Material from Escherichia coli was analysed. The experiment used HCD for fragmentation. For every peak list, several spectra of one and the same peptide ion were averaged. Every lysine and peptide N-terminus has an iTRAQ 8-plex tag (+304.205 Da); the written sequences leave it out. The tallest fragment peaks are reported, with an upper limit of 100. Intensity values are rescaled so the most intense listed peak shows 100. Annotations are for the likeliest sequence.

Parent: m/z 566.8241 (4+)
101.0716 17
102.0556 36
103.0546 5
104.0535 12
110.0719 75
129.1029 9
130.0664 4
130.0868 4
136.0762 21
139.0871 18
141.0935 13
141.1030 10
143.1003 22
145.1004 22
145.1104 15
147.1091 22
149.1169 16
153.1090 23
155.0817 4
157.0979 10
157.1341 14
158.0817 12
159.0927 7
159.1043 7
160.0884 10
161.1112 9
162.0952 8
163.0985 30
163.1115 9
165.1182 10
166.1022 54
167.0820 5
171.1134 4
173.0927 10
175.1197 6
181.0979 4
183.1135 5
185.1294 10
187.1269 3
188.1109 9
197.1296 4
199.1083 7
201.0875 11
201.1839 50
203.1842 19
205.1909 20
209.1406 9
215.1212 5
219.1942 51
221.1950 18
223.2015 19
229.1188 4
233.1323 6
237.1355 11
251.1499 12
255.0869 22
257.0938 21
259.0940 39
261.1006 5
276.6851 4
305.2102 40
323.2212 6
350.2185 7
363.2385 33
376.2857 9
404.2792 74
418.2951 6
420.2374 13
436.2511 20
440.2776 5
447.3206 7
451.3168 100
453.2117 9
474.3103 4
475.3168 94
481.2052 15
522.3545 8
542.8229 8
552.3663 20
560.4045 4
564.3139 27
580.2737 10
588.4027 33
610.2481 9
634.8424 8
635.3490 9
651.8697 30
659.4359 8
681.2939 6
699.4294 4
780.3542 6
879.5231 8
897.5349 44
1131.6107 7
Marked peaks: y1 at 451.32; b2 at 475.32; Imm-H at 110.07; b1 at 404.28; y5 at 897.53; whole tag at 305.21; Imm-E at 102.06; b3 at 588.40; y2 at 552.37; internal-N(deam)DLH at 481.21; b9++ 13C at 635.35; a1 at 376.29; b4 at 659.44; b9++ at 634.84; y5-H2O at 879.52; a2 at 447.32; b8 at 1131.61; y3++ at 350.22; y3 at 699.43; a3 at 560.40; y2++ at 276.69
Ranked matches: {"VALAEN(deam)DLHVPTFTK": 0.99}
Modifications: deamidation on N6
Molecular formula: C89[13C]14H166N24[15N]2O30
Monoisotopic mass: 2263.2674 Da
Explained intensity: 38%